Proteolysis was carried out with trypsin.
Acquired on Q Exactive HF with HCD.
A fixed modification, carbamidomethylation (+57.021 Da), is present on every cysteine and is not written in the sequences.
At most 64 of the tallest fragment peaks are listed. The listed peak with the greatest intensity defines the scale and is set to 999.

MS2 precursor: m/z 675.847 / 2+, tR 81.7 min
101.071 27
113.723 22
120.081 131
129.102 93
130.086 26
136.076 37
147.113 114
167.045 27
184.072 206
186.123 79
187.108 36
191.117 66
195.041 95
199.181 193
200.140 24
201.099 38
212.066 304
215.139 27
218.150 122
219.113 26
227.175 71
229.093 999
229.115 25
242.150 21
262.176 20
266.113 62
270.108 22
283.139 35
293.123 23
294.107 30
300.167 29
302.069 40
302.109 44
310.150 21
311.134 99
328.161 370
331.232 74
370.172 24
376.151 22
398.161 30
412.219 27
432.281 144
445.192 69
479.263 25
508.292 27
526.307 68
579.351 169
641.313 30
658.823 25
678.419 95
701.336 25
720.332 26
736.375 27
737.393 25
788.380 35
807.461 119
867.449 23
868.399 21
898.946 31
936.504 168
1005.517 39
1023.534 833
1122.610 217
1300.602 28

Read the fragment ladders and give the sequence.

The 2+ precursor at m/z 675.847 corresponds to a neutral mass of 1349.679 Da.

With water plus a proton (19.018) as the starting point, the y ladder from the C-terminus reads:
y1 147.113: +128.095 = K
y2 218.150: +71.037 = A
y3 331.232: +113.082 = L/I
y4 432.281: +101.049 = T
y5 579.351: +147.070 = F
y6 678.419: +99.068 = V
y7 807.461: +129.042 = E
y8 936.504: +129.043 = E
y9 1023.534: +87.030 = S
y10 1122.610: +99.076 = V
Intact peptide (MH+) less the final y ion: 228.08 = tentatively M + P, or N + N, order unknown

For the b series, read from the N-terminus and start from a proton (1.007):
b2 229.093: +228.086 = tentatively M + P, or N + N, order unknown
b3 328.161: +99.068 = V

Putting the steps together: {228.086}VSEEVFTLAK. This is not a full sequence. Read L as L or I.

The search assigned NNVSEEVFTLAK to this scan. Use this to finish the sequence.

NN accounts for the 228.086 gap (calc. 228.086).
Calculated mass 1349.683 Da; observed 1349.679 Da.

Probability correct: 99%
What each peak is: 147.113 is y1, 218.150 is y2, 331.232 is y3, 432.281 is y4, 579.351 is y5, 678.419 is y6, 807.461 is y7, 936.504 is y8, 1023.534 is y9, 1122.610 is y10, 229.093 is b2, 328.161 is b3, 129.102 is y1-H2O, 130.086 is y1-NH3, 200.140 is y2-H2O, 1005.517 is y9-H2O, 212.066 is b2-NH3, 310.150 is b3-H2O, 311.134 is b3-NH3, 201.099 is a2, 300.167 is a3, 187.108 is int VS, 215.139 is int TL, 445.192 is int VSEE, 120.081 is F immonium